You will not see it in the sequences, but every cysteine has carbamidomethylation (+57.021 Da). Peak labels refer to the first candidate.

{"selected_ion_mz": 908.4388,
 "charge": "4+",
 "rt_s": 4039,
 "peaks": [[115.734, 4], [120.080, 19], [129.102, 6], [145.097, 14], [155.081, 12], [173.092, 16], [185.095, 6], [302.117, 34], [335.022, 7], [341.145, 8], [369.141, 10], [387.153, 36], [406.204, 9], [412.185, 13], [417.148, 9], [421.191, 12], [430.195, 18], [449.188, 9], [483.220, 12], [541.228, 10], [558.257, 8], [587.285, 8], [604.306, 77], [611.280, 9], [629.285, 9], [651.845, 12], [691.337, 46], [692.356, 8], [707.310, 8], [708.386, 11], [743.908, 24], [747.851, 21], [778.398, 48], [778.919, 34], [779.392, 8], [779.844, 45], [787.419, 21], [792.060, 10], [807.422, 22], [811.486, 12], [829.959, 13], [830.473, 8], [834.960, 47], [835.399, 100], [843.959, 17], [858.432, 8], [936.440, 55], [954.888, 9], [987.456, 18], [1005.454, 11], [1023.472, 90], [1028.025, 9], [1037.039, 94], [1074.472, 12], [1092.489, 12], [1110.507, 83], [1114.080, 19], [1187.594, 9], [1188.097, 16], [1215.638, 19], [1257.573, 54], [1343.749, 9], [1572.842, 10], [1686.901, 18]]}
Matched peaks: 406.20 = y4, 604.31 = y6 +PT, 691.34 = y7 +S, 835.40 = y9 +GS, 936.44 = y10 +T, 1023.47 = y11 +S, 1110.51 = y12 +S, 1257.57 = y13 +F, 779.84 = y16^2 +PGM(+15.99), 173.09 = b2 +TA, 430.20 = b5 +EGA, 558.26 = b7 +AG, 629.29 = b8 +A, 858.43 = b10 +TK, 651.85 = b14^2, 708.39 = b15^2 +L, 743.91 = b16^2 +A, 787.42 = b17^2 +S, 1686.90 = b18 +L, 843.96 = b18^2, 1037.04 = b22^2, 1114.08 = b24^2 +PG, 1187.59 = b25^2 +M(+15.99), 792.06 = b25^3, 587.29 = y6-17, 1005.45 = y11-18, 1092.49 = y12-18, 747.85 = y16-64^2, 155.08 = b2-18, 341.15 = b4-18, 412.19 = b5-18, 483.22 = b6-18, 611.28 = b8-18, 778.92 = b17-17^2, 834.96 = b18-18^2, 1028.03 = b22-18^2, 145.10 = a2, 302.12 = int PGM(+15.99), 387.15 = int PSSD, 417.15 = int DPGM(+15.99), 449.19 = int PGM(+15.99)F, 541.23 = int PSSDPG, 120.08 = immonium F, 1188.10 = b25^2 13C
Possible peptides:
#1 TAEGAAGATKPPHLLASLPSSDPGM(+15.99)FSSTGSSPTGSSR 99%
Chemical formula: C152H244N44O57S | Error: -0.2 ppm | Share of listed intensity explained: 83% | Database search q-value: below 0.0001 | Protein match: Omega secalin, putative (TGME49_231960, S8EZU9)

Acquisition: The origin of the sample is Toxoplasma gondii ME49. Conditions of this sample: strain: ME49; extract: in-gel tryptic digest. The peptides come from proteins digested with trypsin. Tandem mass spectra were obtained on Orbitrap Eclipse.